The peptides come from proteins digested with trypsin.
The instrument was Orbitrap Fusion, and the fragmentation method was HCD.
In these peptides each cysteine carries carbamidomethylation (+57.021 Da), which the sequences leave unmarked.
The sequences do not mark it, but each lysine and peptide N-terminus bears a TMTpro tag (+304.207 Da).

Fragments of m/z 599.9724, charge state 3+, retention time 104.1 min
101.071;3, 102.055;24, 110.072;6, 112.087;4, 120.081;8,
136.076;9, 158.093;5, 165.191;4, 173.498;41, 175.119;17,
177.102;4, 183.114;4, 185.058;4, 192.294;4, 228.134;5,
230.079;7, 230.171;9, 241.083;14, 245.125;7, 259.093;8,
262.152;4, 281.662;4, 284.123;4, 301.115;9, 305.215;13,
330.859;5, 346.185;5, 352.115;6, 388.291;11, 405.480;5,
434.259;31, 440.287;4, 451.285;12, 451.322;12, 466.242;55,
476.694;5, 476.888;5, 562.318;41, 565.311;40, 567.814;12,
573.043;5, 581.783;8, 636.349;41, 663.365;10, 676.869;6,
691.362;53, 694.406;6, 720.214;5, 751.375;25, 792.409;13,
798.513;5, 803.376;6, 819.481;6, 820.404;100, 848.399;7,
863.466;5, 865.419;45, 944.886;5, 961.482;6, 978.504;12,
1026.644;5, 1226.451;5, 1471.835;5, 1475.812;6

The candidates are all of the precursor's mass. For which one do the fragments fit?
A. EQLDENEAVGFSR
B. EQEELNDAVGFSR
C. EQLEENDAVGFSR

B

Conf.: confident
Assigned peaks: y(1) 175.12 | y(2) 262.15 | y(4) 466.24 | y(5) 565.31 | y(6) 636.35 | y(7) 751.38 | y(8) 865.42 | y(9) 978.50 | b(1) 434.26 | b(2) 562.32 | b(3) 691.36 | b(4) 820.40 | y(1)-NH3 158.09 | y(2)-NH3 245.13 | y(8)-NH3 848.40 | y(9)-NH3 961.48 | b(4)-NH3 803.38 | a(3) 663.37 | a(4) 792.41 | int. LN 228.13 | int. ND 230.08 | int. EE-H2O 241.08 | int. EE 259.09 | int. NDA 301.12 | imm. Q 101.07 | imm. E 102.06 | imm. R-NH3 112.09 | imm. F 120.08 | tag ion 305.22